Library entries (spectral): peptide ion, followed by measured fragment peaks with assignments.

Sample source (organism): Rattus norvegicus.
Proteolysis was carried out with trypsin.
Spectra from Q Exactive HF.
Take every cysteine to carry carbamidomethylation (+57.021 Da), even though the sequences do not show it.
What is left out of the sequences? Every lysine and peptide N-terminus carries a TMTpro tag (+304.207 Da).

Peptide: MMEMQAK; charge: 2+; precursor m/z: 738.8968
m/z=110.0712 h=33
m/z=173.1495 h=13
m/z=179.1696 h=14
m/z=230.1702 h=152
m/z=232.1768 h=29
m/z=233.1802 h=61
m/z=305.2144 h=118 annotation=whole tag
m/z=323.2249 h=45
m/z=374.2367 h=23
m/z=388.2883 h=33
m/z=408.2600 h=64 annotation=a(1)
m/z=436.2548 h=188 annotation=b(1)
m/z=451.3199 h=259 annotation=y(1)
m/z=522.3569 h=163 annotation=y(2)
m/z=526.3023 h=18
m/z=539.3002 h=19 annotation=a(2)
m/z=550.3884 h=64
m/z=567.2954 h=97 annotation=b(2)
m/z=611.3913 h=24
m/z=626.3341 h=13
m/z=633.3895 h=37 annotation=y(3)-NH3
m/z=639.3865 h=67
m/z=650.4157 h=105 annotation=y(3)
m/z=661.4205 h=16
m/z=668.3435 h=52 annotation=a(3)
m/z=679.4314 h=18
m/z=696.3383 h=242 annotation=b(3)
m/z=710.4617 h=14
m/z=729.8903 h=17 annotation=precursor-H2O++
m/z=781.4564 h=131 annotation=y(4)
m/z=799.3832 h=40 annotation=a(4)
m/z=827.3782 h=170 annotation=b(4)
m/z=844.4058 h=40
m/z=847.5215 h=16
m/z=886.4194 h=14
m/z=892.4887 h=14 annotation=y(5)-H2O
m/z=910.4990 h=77 annotation=y(5)
m/z=927.4413 h=55 annotation=a(5)
m/z=955.4368 h=253 annotation=b(5)
m/z=990.5912 h=15
m/z=998.4794 h=16 annotation=a(6)
m/z=1017.4571 h=29
m/z=1026.4740 h=156 annotation=b(6)
m/z=1041.5392 h=124 annotation=y(6)
m/z=1044.4847 h=36
m/z=1083.4753 h=24
m/z=1092.5046 h=37
m/z=1172.5803 h=76
m/z=1243.7294 h=18
m/z=1244.6140 h=38
m/z=1247.6244 h=69
m/z=1286.6230 h=15
m/z=1298.6252 h=54
m/z=1302.6407 h=100
m/z=1315.6479 h=556
m/z=1320.6646 h=999
m/z=1346.6512 h=16
m/z=1411.8344 h=17
m/z=1476.7866 h=931 annotation=precursor
m/z=1519.9011 h=17
m/z=1548.8994 h=26
m/z=1615.8721 h=18
m/z=1620.8895 h=35
m/z=1776.0072 h=62
Probability correct: 0.99

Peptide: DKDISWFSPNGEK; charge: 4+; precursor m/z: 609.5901
m/z=110.0713 h=416
m/z=115.0866 h=97
m/z=120.0808 h=637 annotation=imm. F
m/z=136.0757 h=214
m/z=159.0917 h=339 annotation=imm. W
m/z=167.0814 h=86
m/z=197.1286 h=80
m/z=212.1030 h=117
m/z=230.1703 h=238
m/z=233.1803 h=97
m/z=245.6693 h=76
m/z=305.2146 h=363 annotation=whole tag
m/z=323.2252 h=262
m/z=376.2516 h=331
m/z=388.2890 h=219
m/z=418.2986 h=96
m/z=424.7431 h=102 annotation=y(5)++
m/z=440.2832 h=92
m/z=450.3173 h=89
m/z=451.3200 h=999 annotation=y(1)
m/z=483.7879 h=140
m/z=505.3311 h=208
m/z=508.3415 h=173
m/z=519.3433 h=118
m/z=538.3516 h=105
m/z=542.3249 h=95
m/z=580.3623 h=115 annotation=y(2)
m/z=591.3788 h=132
m/z=604.3991 h=121
m/z=605.3395 h=80 annotation=precursor-NH3++++
m/z=605.4011 h=241
m/z=618.4147 h=257
m/z=621.4266 h=84
m/z=633.3355 h=451
m/z=637.3842 h=226 annotation=y(3)
m/z=660.4008 h=97
m/z=692.4270 h=165
m/z=720.4949 h=80
m/z=746.4183 h=102
m/z=751.4272 h=186 annotation=y(4)
m/z=789.4799 h=100
m/z=791.4911 h=99
m/z=794.4388 h=107 annotation=b(8)++
m/z=829.4547 h=338
m/z=848.4781 h=132 annotation=y(5)
m/z=901.5058 h=130
m/z=906.5235 h=83
m/z=918.5160 h=116
m/z=919.5213 h=392
m/z=967.5703 h=266 annotation=b(3)
m/z=1010.5583 h=103
m/z=1079.6511 h=192
m/z=1110.6198 h=210
m/z=1149.6768 h=293 annotation=b(5)-H2O
m/z=1166.6843 h=725
m/z=1235.7002 h=90
m/z=1242.6589 h=104
m/z=1324.7695 h=338
m/z=1334.7560 h=141
m/z=1341.7266 h=99
m/z=1352.7620 h=308
m/z=1471.8390 h=115
m/z=1499.8365 h=180
m/z=1585.8680 h=200
Probability correct: 0.99

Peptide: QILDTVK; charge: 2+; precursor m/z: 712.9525
m/z=110.0712 h=96
m/z=120.0808 h=25
m/z=124.0870 h=96
m/z=136.0758 h=18
m/z=159.0918 h=16
m/z=173.1495 h=15
m/z=175.1189 h=30
m/z=179.1696 h=15
m/z=230.1702 h=134
m/z=232.1769 h=34
m/z=233.1803 h=49
m/z=305.2145 h=112 annotation=whole tag
m/z=323.2249 h=69
m/z=348.2566 h=18
m/z=376.2513 h=44
m/z=388.2882 h=41
m/z=405.2782 h=42 annotation=a(1)
m/z=418.2986 h=27
m/z=433.2729 h=239 annotation=b(1)
m/z=451.3200 h=299 annotation=y(1)
m/z=517.2941 h=37
m/z=518.3622 h=39 annotation=a(2)
m/z=538.3516 h=15
m/z=546.3577 h=163 annotation=b(2)
m/z=550.3885 h=63 annotation=y(2)
m/z=580.3616 h=45
m/z=651.4363 h=207 annotation=y(3)
m/z=659.4416 h=119 annotation=b(3)
m/z=673.3890 h=14
m/z=681.4051 h=14
m/z=703.9476 h=25 annotation=precursor-H2O++
m/z=719.4193 h=15
m/z=766.4633 h=121 annotation=y(4)
m/z=772.4854 h=32
m/z=774.4686 h=256 annotation=b(4)
m/z=790.4693 h=20
m/z=857.5037 h=32 annotation=b(5)-H2O
m/z=875.5159 h=122 annotation=b(5)
m/z=879.5468 h=133 annotation=y(5)
m/z=906.5377 h=17
m/z=946.5936 h=22 annotation=a(6)
m/z=956.5745 h=47 annotation=b(6)-H2O
m/z=974.5848 h=106 annotation=b(6)
m/z=982.6225 h=25
m/z=992.6348 h=97 annotation=y(6)
m/z=1040.6145 h=14
m/z=1048.6204 h=37
m/z=1083.6722 h=16
m/z=1111.6641 h=156
m/z=1120.6923 h=55
m/z=1163.6453 h=14
m/z=1192.7318 h=30
m/z=1195.7372 h=46
m/z=1234.7411 h=16
m/z=1246.7478 h=56
m/z=1249.7343 h=14
m/z=1251.7629 h=98
m/z=1262.7406 h=19
m/z=1263.7625 h=461
m/z=1268.7781 h=764
m/z=1319.7611 h=47
m/z=1404.8507 h=14
m/z=1424.8997 h=999 annotation=precursor
m/z=1432.8490 h=16
Probability correct: 0.99

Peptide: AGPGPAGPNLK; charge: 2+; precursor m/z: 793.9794
m/z=110.0712 h=32
m/z=136.0757 h=40
m/z=230.1702 h=114
m/z=232.1768 h=28
m/z=233.1802 h=45
m/z=305.2144 h=96 annotation=whole tag
m/z=323.2250 h=34
m/z=348.2565 h=76 annotation=a(1)
m/z=376.2514 h=231 annotation=b(1)
m/z=380.1926 h=22 annotation=int. PGPAG
m/z=388.2877 h=26
m/z=433.2728 h=189 annotation=b(2)
m/z=437.2148 h=17 annotation=int. PAGPN
m/z=451.3198 h=189 annotation=y(1)
m/z=529.3208 h=19 annotation=y(8)++
m/z=561.3314 h=21
m/z=564.4037 h=72 annotation=y(2)
m/z=569.3372 h=18 annotation=b(4)-H2O
m/z=587.3472 h=132 annotation=b(4)
m/z=588.8391 h=17
m/z=647.3773 h=17
m/z=675.3737 h=59
m/z=677.3990 h=20
m/z=678.4478 h=21 annotation=y(3)
m/z=727.4427 h=58 annotation=a(6)
m/z=734.4005 h=41
m/z=744.3676 h=19
m/z=755.4371 h=156 annotation=b(6)
m/z=761.3937 h=19
m/z=775.4996 h=216 annotation=y(4)
m/z=777.4213 h=15
m/z=784.9738 h=34 annotation=precursor-H2O++
m/z=812.4586 h=130 annotation=b(7)
m/z=832.5209 h=274 annotation=y(5)
m/z=840.4763 h=22
m/z=845.4899 h=18
m/z=863.4425 h=36
m/z=864.4464 h=77
m/z=903.5593 h=40 annotation=y(6)
m/z=979.5242 h=17
m/z=995.5569 h=24 annotation=a(9)
m/z=997.5565 h=17
m/z=1000.6129 h=179 annotation=y(7)
m/z=1023.5531 h=91 annotation=b(9)
m/z=1027.5055 h=39
m/z=1050.5688 h=36
m/z=1055.5861 h=84
m/z=1057.6370 h=80 annotation=y(8)
m/z=1098.5457 h=26
m/z=1108.6423 h=29 annotation=a(10)
m/z=1127.6254 h=17
m/z=1136.6379 h=73 annotation=b(10)
m/z=1154.6857 h=236 annotation=y(9)
m/z=1193.6860 h=27
m/z=1211.7069 h=329 annotation=y(10)
m/z=1282.7462 h=62
m/z=1354.7805 h=39
m/z=1357.7888 h=63
m/z=1408.7961 h=39
m/z=1412.8083 h=110
m/z=1425.8130 h=480
m/z=1430.8293 h=896
m/z=1569.9257 h=52
m/z=1586.9510 h=999 annotation=precursor
Probability correct: 0.99